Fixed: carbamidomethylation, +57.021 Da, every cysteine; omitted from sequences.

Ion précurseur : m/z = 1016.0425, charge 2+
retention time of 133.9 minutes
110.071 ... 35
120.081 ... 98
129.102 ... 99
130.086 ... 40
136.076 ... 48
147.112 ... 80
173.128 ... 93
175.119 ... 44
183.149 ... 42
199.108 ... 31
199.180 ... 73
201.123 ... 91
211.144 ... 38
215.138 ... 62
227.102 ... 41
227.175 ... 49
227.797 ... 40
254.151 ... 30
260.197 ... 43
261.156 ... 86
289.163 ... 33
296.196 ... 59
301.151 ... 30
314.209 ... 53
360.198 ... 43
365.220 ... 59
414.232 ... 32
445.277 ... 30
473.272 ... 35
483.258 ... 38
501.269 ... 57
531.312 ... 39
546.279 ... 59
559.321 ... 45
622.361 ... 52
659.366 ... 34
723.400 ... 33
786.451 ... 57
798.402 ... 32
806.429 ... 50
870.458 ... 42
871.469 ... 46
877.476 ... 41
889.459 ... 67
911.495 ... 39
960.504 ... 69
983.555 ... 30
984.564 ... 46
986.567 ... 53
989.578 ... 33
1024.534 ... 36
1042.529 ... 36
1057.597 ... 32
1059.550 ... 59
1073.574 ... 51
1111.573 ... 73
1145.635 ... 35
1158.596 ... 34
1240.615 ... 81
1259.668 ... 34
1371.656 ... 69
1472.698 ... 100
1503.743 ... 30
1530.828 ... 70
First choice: KGDLSPAELMMLTIGDVIK
Chance of being right: 0.99
Not ruled out: -
PTMs: none | Formula: C89H155N21O28S2 | Calculated mass: 2030.0792 Da | Mass error: -4.3 ppm | Intensity explained: 22% | Bonds covered: 9 of 18 | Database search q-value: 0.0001 | Protein: Elongator complex protein 3 (Elp3, Q9CZX0) | Organism: Mus musculus
Peak annotations:
y1	147.112
y2	260.197
y5	531.312
y9	989.578
y14	1530.828
b3	301.151
b4	414.232
b5	501.269
b8	798.402
b9	911.495
b10	1042.529
y1-H2O	129.102
y1-NH3	130.086
b5-H2O	483.258
a5	473.272

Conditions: Sample source (organism): Mus musculus. FASP digestion (TCEP reduction, iodoacetamide alkylation, trypsin/LysC), C18 StageTip desalting; nanoLC on 50 cm C18 column, 150 min gradient, Orbitrap Exploris 480, data-dependent HCD acquisition, label-free quantification. Protease for the digest: trypsin. Note that the data were acquired on Orbitrap Exploris 480 with HCD fragmentation.